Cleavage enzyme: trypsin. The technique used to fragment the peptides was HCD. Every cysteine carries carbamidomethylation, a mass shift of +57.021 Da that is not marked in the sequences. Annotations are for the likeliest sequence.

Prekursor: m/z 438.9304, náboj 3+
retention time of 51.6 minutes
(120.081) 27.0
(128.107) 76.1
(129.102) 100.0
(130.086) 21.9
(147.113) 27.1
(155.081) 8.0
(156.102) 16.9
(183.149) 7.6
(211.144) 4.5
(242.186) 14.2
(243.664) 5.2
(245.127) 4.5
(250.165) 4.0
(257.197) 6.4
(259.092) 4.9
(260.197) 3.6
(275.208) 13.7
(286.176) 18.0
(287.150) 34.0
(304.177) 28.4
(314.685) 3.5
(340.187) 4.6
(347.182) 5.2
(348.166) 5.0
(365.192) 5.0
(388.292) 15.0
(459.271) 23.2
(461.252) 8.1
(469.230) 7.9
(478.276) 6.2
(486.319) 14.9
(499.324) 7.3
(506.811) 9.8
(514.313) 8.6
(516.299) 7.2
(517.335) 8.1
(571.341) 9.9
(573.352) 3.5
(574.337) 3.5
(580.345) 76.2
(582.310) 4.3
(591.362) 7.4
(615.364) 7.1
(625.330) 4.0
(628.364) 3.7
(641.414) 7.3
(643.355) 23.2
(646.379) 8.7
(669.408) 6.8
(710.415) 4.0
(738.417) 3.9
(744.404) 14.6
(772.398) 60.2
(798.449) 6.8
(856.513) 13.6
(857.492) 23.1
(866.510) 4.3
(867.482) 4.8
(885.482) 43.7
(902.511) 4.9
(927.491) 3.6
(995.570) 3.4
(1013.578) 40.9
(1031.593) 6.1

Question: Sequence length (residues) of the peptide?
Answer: Length: 10 residues.

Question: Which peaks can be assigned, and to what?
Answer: y1-H2O+ (129.102), y9++ (580.345), a1+ (128.107), y1+ (147.113), F immonium (120.081), b3+ (459.271), y1-NH3+ (130.086), y7+++ (286.176), b1+ (156.102), y3+ (388.292), y2+ (275.208), y7+ (856.513), y9-H2O++ (571.341), y8++ (506.811), y5+ (646.379), int FRPI (514.313), y4+ (517.335), int PIEE (469.230), a5+ (641.414), y4-H2O+ (499.324), b6+ (798.449), b5+ (669.408), y2-H2O+ (257.197), int PIE (340.187), int PIEEL (582.310), y4-H2O++ (250.165), y5-H2O+ (628.364), b7+ (927.491), y5-H2O++ (314.685)

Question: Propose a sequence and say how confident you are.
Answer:
1. [+42.0106]-LFRPIEELKK 0.99